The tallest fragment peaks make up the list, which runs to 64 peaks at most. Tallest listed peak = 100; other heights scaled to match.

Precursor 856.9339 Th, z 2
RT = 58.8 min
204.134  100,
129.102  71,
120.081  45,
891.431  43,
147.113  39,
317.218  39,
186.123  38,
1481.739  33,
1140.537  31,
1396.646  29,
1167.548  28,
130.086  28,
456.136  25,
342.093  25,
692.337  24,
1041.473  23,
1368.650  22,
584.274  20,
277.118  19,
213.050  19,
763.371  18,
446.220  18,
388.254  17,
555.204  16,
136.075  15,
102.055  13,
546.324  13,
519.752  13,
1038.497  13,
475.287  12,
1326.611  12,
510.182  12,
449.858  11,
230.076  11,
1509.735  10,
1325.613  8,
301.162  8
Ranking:
- SGREYVAQFEASALGK 99%
Mods: none
Calculated mass: 1711.8529 Da
Precursor mass error: +0.2 ppm
Cleavages seen: 11 of 15
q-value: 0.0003
Source protein: Apolipoprotein A-I (APOA1, A0A9L0RR06)
Organism: Equus caballus
Termini: one end was not made by the enzyme
Matched peaks:
204.134  100 y(2),
129.102  71 y(1)-H2O,
120.081  45 F immonium,
891.431  43 b(8),
147.113  39 y(1),
317.218  39 y(3),
186.123  38 y(2)-H2O,
1481.739  33 a(14),
1140.537  31 unknown,
1396.646  29 b(13),
1167.548  28 b(10),
130.086  28 y(1)-NH3,
456.136  25 unknown,
342.093  25 unknown,
692.337  24 b(6),
1041.473  23 unknown,
1368.650  22 a(13),
584.274  20 b(10)++,
277.118  19 int(FE),
213.050  19 unknown,
763.371  18 b(7),
446.220  18 b(8)++,
388.254  17 y(4),
555.204  16 unknown,
136.075  15 Y immonium,
102.055  13 E immonium,
546.324  13 y(6),
519.752  13 b(9)++,
1038.497  13 b(9),
475.287  12 y(5),
1326.611  12 b(12) iso1,
510.182  12 unknown,
449.858  11 unknown,
230.076  11 unknown,
1509.735  10 b(14),
1325.613  8 b(12),
301.162  8 b(3)

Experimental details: The sample is from Equus caballus. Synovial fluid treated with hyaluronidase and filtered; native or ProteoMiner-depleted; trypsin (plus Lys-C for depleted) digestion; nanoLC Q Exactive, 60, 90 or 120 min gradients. Proteolysis: trypsin. The spectra were recorded on Q Exactive.